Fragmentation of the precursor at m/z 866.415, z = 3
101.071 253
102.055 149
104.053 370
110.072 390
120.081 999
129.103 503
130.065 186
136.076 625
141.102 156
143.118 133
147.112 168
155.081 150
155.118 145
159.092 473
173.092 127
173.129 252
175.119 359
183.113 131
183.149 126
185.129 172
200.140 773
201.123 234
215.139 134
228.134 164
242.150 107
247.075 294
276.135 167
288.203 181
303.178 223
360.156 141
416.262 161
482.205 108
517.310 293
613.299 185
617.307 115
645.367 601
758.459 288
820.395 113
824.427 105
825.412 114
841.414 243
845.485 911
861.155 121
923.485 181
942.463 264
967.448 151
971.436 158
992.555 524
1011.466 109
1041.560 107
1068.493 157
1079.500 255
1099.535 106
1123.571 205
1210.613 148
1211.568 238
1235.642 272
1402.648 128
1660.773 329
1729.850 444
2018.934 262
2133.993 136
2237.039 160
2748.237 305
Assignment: MDLPGVSIADDGDTSMFSLQTIQR
Confidence: 99%
Modified residues: none
Monoisotopic mass: 2596.2149 Da
Backbone bonds with an ion: 12 of 23
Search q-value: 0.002
Stretches of unproven order: M1-D2, P4-V6, S7-T14, S15-M16
What each peak is: 120.081 [imm. F], 845.485 [y7], 645.367 [y5], 992.555 [y8], 104.053 [imm. M], 175.119 [y1], 247.075 [b2], 517.310 [y4], 758.459 [y6], 101.071 [imm. Q], 303.178 [y2], 613.299 [b6], 416.262 [y3], 1210.613 [y10], 360.156 [b3]

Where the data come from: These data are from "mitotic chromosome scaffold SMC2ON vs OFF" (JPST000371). Sampled organism(s): Gallus gallus. The study compares the protein composition of mitotic chromosome scaffolds from chicken cells with the condensin subunit SMC2 switched on or off. It uses SILAC labelling so that both conditions are mixed and quantified within the same runs. Proteolysis: trypsin. MS instrument: LTQ Orbitrap Velos.